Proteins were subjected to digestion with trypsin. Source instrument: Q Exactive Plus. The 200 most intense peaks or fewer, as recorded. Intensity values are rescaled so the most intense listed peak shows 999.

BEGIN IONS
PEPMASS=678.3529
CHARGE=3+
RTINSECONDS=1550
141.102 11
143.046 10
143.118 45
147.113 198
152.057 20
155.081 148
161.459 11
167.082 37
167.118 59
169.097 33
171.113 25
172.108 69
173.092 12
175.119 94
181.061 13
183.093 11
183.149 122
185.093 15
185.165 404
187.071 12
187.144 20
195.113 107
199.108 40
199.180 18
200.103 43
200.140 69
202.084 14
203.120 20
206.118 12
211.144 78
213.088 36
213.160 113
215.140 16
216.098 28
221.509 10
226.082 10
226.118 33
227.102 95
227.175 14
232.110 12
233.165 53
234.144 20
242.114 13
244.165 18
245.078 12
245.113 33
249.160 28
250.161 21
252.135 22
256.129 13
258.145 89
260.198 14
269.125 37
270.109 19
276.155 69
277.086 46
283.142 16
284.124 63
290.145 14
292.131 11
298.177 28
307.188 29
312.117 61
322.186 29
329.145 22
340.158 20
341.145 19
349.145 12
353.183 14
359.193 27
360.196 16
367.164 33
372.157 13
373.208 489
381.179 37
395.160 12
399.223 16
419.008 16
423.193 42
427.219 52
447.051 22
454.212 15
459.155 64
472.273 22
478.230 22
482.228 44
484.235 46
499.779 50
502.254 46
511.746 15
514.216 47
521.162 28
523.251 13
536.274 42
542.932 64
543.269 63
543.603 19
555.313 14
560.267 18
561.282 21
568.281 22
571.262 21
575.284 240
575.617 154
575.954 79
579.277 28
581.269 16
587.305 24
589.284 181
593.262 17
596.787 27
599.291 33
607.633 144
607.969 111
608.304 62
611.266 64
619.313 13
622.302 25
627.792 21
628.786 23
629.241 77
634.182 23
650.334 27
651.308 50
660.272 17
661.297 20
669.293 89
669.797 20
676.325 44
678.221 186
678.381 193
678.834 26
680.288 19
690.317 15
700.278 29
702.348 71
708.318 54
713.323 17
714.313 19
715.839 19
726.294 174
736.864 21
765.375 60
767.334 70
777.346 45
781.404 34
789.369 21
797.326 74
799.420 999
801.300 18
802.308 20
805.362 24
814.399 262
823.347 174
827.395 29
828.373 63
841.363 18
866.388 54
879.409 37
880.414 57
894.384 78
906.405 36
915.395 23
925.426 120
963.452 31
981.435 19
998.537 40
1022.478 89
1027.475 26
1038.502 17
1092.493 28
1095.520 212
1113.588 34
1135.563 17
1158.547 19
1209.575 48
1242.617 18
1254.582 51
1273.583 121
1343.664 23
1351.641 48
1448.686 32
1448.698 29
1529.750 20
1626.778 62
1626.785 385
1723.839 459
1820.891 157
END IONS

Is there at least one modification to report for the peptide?
No modifications to list.

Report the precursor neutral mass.
The m/z less the proton mass (1.00728), all multiplied by 3, is 2032.037 Da.

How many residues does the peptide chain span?
The peptide is 19 residues long.

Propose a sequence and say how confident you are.
VIPPPGETEDAKPISEPEK [almost certain, 99%]

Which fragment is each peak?
y1 at 147.11, int(PG) at 155.08, int(PP-CO) at 167.12, int(IP-CO) at 183.15, a2 at 185.17, int(GE) at 187.07, int(PP) at 195.11, int(EP-CO) at 199.11, int(AK) at 200.14, int(IP) at 211.14, b2 at 213.16, int(EP) at 227.10, int(ED) at 245.08, int(PPG) at 252.14, y2-H2O at 258.15, y2 at 276.16, int(PGE) at 284.12, int(PIS) at 298.18, y3 at 373.21, int(PPGE) at 381.18, int(PISE) at 427.22, int(PPPGE) at 478.23, int(PPGET) at 482.23, y4-H2O at 484.24, y9^2 at 499.78, y4 at 502.25, int(PGETE) at 514.22, y16^3 at 575.28, y16^3+i at 575.62, y16^3+2i at 575.95, int(PPPGET) at 579.28, y5 at 589.28, y17^3 at 607.63, y17^3+i at 607.97, y17^3+2i at 608.30, int(PPGETE) at 611.27, int(PGETED) at 629.24, y13^2 at 736.86, y14^2 at 765.38, y7-H2O at 781.40, y7 at 799.42, y10 at 1113.59, y11 at 1242.62, y12 at 1343.66, y15 at 1626.79, y16 at 1723.84, y17 at 1820.89